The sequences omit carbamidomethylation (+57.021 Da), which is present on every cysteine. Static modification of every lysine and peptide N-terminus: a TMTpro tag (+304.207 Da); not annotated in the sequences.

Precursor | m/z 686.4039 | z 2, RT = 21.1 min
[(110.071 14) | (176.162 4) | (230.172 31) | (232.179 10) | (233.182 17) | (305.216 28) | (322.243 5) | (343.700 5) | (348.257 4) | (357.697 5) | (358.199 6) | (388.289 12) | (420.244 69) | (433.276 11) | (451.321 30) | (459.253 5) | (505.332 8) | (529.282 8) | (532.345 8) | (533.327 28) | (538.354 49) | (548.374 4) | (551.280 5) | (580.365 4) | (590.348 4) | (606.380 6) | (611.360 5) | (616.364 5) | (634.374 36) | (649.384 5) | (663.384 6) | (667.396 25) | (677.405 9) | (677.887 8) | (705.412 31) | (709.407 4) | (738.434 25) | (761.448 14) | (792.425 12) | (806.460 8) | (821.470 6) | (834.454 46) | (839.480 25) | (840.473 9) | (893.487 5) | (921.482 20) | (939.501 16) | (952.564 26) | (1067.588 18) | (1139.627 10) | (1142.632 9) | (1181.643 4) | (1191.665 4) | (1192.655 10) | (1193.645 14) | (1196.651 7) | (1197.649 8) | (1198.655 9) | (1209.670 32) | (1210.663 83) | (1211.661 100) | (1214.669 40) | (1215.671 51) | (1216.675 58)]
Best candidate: DLTAESK (0.99)
Monoisotopic mass: 1370.7902 Da
Precursor mass error: +2.2 ppm
Bond coverage: 6 of 6
Protein match: Protein NEDD1 (NEDD1, Q8NHV4)
Protein's organism: Homo sapiens
Precursor neutral mass: 1370.793 Da
Order not shown by the fragments: none
Annotation:
451.32	y1 +K
538.35	y2 +S
667.40	y3 +E
738.43	y4 +A
839.48	y5 +T
952.56	y6 +L
420.24	b1 +D
533.33	b2 +L
634.37	b3 +T
705.41	b4 +A
834.45	b5 +E
921.48	b6 +S
649.38	y3-H2O
821.47	y5-H2O
616.36	b3-H2O
505.33	a2
606.38	a3
806.46	a5
893.49	a6
677.41	precursor-H2O++
677.89	precursor-NH3++
305.22	cleaved tag

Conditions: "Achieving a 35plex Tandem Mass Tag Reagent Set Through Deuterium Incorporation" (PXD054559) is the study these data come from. The material is from Homo sapiens. Sample details: material: cells. Proteolysis: trypsin. Fragmentation type: HCD.